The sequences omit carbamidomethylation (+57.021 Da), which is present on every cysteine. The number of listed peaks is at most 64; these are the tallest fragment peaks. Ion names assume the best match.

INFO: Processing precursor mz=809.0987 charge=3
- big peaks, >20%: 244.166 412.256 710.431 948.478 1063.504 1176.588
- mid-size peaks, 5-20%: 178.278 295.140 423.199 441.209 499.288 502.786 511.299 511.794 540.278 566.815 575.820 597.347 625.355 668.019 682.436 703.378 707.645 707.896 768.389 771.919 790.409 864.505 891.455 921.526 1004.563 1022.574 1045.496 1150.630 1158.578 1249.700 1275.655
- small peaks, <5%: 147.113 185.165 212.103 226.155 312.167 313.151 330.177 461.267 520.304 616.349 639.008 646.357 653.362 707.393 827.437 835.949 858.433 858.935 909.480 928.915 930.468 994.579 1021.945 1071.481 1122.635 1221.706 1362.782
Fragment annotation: y1 = 147.113, internal-PGG = 212.103, y2-H2O = 226.155, y2 = 244.166, internal-PGGT = 313.151, y4 = 412.256, internal-PGGTQ = 441.209, b10++ = 461.267, y5 = 499.288, b11-H2O++ = 502.786, b11++ = 511.794, internal-PGGTQV = 540.278, b12-H2O++ = 566.815, b12++ = 575.820, b6 = 597.347, b13-H2O++ = 616.349, b13++ = 625.355, y6 = 646.357, a7 = 682.436, y7 = 703.378, b7 = 710.431, y8 = 790.409, y18++ = 858.433, y18++ M+1 = 858.935, b9 = 864.505, y9 = 891.455, b10 = 921.526, y10-H2O = 930.468, y10 = 948.478, a11 = 994.579, b11-H2O = 1004.563, b11 = 1022.574, y11-H2O = 1045.496, y11 = 1063.504, a12 = 1122.635, b12 = 1150.630, y12-H2O = 1158.578, y12 = 1176.588, a13 = 1221.706, b13 = 1249.700, y13 = 1275.655, b14 = 1362.782
Peptide: AQARGLLPGGTQVLDGTSGFSPAPK
Chance of being right: 99%
Mods: none; Chemical formula: C106H173N31O34; Explained intensity: 82%; Backbone bonds with an ion: 17 of 24; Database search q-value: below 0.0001; Protein: Cyclin-L2 (CCNL2, Q96S94); Position in protein: 310-334; Observed mass: 2424.274 Da

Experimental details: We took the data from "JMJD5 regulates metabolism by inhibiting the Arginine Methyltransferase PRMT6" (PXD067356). Organisms in this study: Homo sapiens and Mus musculus. Sample conditions: genotype: JMJD5 wild type. The digest was prepared with trypsin. Mass spectrometer: Orbitrap Fusion Lumos. Fragmentation method: HCD.